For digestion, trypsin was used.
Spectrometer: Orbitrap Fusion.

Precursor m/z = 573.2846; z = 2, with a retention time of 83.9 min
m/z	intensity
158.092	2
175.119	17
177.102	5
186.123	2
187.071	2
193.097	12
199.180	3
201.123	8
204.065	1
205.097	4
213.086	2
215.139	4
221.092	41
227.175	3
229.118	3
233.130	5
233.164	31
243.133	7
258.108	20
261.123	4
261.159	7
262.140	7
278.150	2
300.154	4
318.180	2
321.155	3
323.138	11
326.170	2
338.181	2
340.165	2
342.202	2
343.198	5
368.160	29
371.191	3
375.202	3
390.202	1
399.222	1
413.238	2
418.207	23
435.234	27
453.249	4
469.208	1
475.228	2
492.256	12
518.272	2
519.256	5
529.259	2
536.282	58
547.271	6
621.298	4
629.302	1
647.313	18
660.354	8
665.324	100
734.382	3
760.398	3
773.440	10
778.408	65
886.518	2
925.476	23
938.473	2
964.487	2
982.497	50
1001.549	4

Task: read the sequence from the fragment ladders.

The precursor at m/z 573.2846 with charge 2+ has a neutral mass of 1144.555 Da.

From the C-terminus, the y series, with water plus one proton (19.018) as its origin:
y1 175.119: +156.101 = R
y2 338.181: +163.062 = Y
y3 435.234: +97.053 = P
y4 536.282: +101.048 = T
y5 665.324: +129.042 = E
y6 778.408: +113.084 = L/I
y7 925.476: +147.068 = F
y8 982.497: +57.021 = G
Last y -> MH+ (whole peptide): 163.06 = Y

b series, read from the N-terminus, starting from a proton (1.007):
b2 221.092: +220.085 = a mass that would fit G + Y
b3 368.160: +147.068 = F

The assignment is YGFIETPYR, and calculation gives its mass as 1144.555 Da. The masses do not tell L from I, so that choice is not read from the ladders.

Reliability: very strong, 99%
Peak assignments:
mz,ion
665.32,y5
778.41,y6
536.28,y4
982.50,y8
221.09,b2
233.16,internal FI-CO
368.16,b3
435.23,y3
418.21,y3-NH3
925.48,y7
647.31,y5-H2O
175.12,y1
193.10,a2
243.13,internal IE
261.16,internal FI
519.26,y4-NH3
177.10,internal GF-CO
233.13,internal PY-CO
261.12,internal PY
205.10,internal GF
215.14,internal IE-CO
321.16,y2-NH3
760.40,y6-H2O
318.18,internal GFI
158.09,y1-NH3
338.18,y2
518.27,y4-H2O
340.17,a3
964.49,y8-H2O
390.20,internal FIE
Probable co-eluting peptide: AADILLEGVDK (2+), giving b3 258.11, y2 262.14, b4 371.19, y5 547.27, y6 660.35, y7 773.44, y8 886.52, y9 1001.55